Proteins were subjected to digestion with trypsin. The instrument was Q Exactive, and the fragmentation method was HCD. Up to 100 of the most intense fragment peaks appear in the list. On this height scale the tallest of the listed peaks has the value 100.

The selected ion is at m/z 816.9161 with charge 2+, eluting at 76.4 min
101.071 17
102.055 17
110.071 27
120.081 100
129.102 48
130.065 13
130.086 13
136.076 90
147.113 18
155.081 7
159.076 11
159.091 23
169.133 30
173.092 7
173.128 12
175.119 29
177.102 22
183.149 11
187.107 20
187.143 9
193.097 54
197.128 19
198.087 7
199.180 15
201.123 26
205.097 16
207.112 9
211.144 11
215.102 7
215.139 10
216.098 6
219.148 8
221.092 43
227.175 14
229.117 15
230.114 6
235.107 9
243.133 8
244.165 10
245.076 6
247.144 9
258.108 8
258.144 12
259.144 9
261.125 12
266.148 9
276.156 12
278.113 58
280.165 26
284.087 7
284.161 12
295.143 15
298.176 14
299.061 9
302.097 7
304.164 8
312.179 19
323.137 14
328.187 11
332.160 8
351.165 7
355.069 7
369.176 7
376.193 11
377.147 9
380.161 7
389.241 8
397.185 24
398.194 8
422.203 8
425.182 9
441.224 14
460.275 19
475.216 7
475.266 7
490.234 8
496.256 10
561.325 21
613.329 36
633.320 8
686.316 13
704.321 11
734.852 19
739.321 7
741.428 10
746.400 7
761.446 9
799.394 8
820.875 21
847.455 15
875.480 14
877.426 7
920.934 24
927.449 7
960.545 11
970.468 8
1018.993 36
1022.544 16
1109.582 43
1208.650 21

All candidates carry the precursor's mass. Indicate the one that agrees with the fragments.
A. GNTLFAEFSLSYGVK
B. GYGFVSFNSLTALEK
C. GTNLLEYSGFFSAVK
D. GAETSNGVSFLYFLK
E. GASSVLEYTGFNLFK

Answer: B
Matched b and y ions per candidate: 1 for A, 13 for B, 2 for C, 2 for D and 2 for E.

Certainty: 0.99
Peak identities: 147.113 (y1); 276.156 (y2); 389.241 (y3); 460.275 (y4); 561.325 (y5); 761.446 (y7); 875.480 (y8); 1022.544 (y9); 1109.582 (y10); 1208.650 (y11); 221.092 (b2); 278.113 (b3); 425.182 (b4); 129.102 (y1-H2O); 130.086 (y1-NH3); 258.144 (y2-H2O); 193.097 (a2); 397.185 (a4); 304.164 (internal-GFV); 102.055 (imm. E); 120.081 (imm. F); 136.076 (imm. Y)